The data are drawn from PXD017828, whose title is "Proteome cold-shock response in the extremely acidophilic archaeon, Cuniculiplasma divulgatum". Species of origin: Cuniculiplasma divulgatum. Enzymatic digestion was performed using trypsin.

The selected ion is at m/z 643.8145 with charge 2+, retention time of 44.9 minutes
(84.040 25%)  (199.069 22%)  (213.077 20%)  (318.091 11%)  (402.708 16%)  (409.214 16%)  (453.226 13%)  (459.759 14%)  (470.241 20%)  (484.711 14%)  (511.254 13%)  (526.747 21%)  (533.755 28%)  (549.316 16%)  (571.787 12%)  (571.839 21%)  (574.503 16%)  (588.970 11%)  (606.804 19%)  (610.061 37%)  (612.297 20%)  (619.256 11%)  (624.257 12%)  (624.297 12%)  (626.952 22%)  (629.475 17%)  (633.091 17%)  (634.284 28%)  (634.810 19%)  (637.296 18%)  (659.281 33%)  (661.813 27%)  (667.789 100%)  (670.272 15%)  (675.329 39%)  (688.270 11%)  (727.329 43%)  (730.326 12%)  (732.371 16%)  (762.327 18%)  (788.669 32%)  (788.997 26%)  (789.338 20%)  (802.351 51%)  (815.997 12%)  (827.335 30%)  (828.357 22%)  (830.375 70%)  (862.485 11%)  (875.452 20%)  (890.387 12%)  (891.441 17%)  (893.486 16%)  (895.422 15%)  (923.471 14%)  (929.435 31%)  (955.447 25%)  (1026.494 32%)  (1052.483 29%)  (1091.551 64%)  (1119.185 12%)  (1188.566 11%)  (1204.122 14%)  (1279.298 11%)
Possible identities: {"EANPTVEELER": "60%"}
Neutral mass: 1285.614 Da
Labelled peaks:
* 675.329 = y5+
* 875.452 = y7+
* 612.297 = b6+
* 634.810 = p-H2O++